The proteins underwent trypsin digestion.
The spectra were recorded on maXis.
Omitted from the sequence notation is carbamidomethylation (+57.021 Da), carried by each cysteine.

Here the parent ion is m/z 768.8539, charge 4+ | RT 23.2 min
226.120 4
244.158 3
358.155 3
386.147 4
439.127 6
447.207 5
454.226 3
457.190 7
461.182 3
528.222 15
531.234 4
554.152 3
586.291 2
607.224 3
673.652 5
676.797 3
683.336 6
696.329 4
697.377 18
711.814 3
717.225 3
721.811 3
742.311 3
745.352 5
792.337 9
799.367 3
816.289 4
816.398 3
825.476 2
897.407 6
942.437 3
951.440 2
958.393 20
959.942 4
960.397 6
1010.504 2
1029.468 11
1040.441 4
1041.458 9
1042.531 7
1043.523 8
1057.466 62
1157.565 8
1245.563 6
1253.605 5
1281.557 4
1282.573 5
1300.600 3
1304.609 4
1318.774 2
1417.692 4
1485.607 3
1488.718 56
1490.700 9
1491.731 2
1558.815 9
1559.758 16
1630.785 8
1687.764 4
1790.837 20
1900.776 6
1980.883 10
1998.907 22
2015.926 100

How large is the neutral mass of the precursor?
Multiplying (m/z − 1.00728) by 4 gives a neutral mass of 3071.386 Da.

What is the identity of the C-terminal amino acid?
Lysine (K).

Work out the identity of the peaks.
697.377 y6, 825.476 y7 +K, 1042.531 y9 +CG, 1157.565 y10 +D, 1304.609 y11 +F, 696.329 y12^2 +S, 1488.718 y13 +P, 1559.758 y14 +A, 1630.785 y15 +A, 1790.837 y16 +C, 959.942 y17^2 +Q, 2015.926 y18 +P, 683.336 b5, 958.393 b7 +CD, 1057.466 b8 +V, 1282.573 b10 +PQ, 721.811 b11^2 +C, 951.440 y17-17^2, 1998.907 y18-17, 1040.441 b8-17, 1029.468 a8, 226.120 int. PQ, 386.147 int. PQC, 439.127 int. DYC, 454.226 int. PQVE, 461.182 int. DCGK, 528.222 int. PQCAA, 554.152 int. DYCD

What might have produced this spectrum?
KLYDYCDVPQCAAPSFDCGKPQVEPK [0.99]

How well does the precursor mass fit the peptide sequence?
The deviation from the calculated m/z of 768.8530 is +1.2 ppm.